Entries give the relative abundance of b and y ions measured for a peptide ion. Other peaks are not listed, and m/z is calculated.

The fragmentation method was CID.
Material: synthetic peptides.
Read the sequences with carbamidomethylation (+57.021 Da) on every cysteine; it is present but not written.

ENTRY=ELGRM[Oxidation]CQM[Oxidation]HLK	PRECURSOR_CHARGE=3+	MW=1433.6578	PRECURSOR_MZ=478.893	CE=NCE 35
Peak m/z  I  assignment
147.113  5  y1+
199.132  1  y3++
228.632  1  b4++
243.134  4  b2+
260.197  13  y2+
272.649  2  y4++
336.679  4  y5++
382.165  9  b6++
397.256  7  y3+
446.194  10  b7++
456.257  17  b4+
490.212  5  y7++
519.712  3  b8++
544.291  10  y4+
596.773  100  y9++
603.292  7  b5+
644.783  23  b10++
653.315  14  y10++
672.350  3  y5+
832.380  1  y6+
979.416  1  y7+
//

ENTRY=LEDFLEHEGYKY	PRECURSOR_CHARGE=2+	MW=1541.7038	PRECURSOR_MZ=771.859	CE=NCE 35
Peak m/z  I  assignment
243.134  10  b2+
310.176  16  y2+
358.161  22  b3+
463.206  1  y7++
473.239  5  y3+
505.229  12  b4+
507.232  1  b8++
519.748  3  y8++
530.261  19  y4+
535.743  1  b9++
593.282  18  y9++
617.275  3  b10++
618.313  8  b5+
650.796  71  y10++
659.304  19  y5+
681.322  29  b11++
715.317  19  y11++
747.356  10  b6+
796.362  42  y6+
884.415  20  b7+
925.405  45  y7+
1013.457  30  b8+
1038.489  31  y8+
1070.479  17  b9+
1185.557  17  y9+
1233.542  100  b10+
1300.584  25  y10+
1361.637  4  b11+
1429.627  1  y11+
//

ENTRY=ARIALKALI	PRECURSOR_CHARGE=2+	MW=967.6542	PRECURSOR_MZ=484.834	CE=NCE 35
Peak m/z  I  assignment
228.146  5  b2+
245.186  15  y2+
263.179  1  b5++
279.205  1  y5++
316.223  2  y3+
327.227  7  b6++
341.230  4  b3+
362.745  33  b7++
371.265  1  y7++
412.267  8  b4+
419.287  100  b8++
444.318  5  y4+
449.316  1  y8++
525.351  49  b5+
557.402  2  y5+
628.439  1  y6+
653.446  61  b6+
724.483  31  b7+
741.523  3  y7+
837.567  2  b8+
//